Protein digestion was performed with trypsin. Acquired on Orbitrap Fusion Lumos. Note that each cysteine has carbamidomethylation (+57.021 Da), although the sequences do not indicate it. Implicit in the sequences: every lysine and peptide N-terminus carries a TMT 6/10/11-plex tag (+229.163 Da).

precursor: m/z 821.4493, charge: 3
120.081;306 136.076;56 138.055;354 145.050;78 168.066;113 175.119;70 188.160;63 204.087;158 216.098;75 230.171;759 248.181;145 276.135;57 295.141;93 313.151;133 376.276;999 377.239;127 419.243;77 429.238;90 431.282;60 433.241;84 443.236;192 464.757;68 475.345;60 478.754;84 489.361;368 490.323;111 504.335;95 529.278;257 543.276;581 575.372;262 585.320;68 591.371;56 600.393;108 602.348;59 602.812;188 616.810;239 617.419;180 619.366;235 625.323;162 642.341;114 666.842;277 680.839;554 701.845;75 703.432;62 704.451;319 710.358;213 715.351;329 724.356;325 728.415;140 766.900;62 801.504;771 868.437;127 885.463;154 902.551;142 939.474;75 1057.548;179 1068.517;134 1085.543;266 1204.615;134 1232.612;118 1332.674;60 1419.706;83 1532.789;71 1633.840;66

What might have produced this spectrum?
SREGPEAEFQSLTPSQIK
Estimated confidence: 99%

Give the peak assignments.
376.276 y1, 801.504 y5, 230.171 intact tag, 543.276 b8++, 680.839 b10++, 489.361 y2, 715.351 b11-H2O++, 724.356 b11++, 704.451 y4, 120.081 imm F, 1085.543 b8, 616.810 b9++, 443.236 b6++, 617.419 y3, 1057.548 a8, 885.463 b6, 902.551 y6, 1204.615 a9, 1068.517 b8-NH3, 313.151 int. PSQ, 868.437 b6-NH3, 1232.612 b9, 642.341 b4-NH3, 600.393 y3-NH3, 295.141 int. PSQ-H2O, 478.754 b7++, 216.098 int. QS, 939.474 b7-NH3, 585.320 b3-NH3, 602.348 b3, 276.135 int. FQ

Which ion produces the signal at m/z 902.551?
The peak at m/z 902.551 comes from y6, that is, the last 6 residues (TPSQIK), charge 1+.

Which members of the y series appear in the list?
y1, y2, y3, y4, y5 and y6.

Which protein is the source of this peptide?
Uncharacterized protein C1orf198 homolog (Q8C3W1), residues 199 to 216.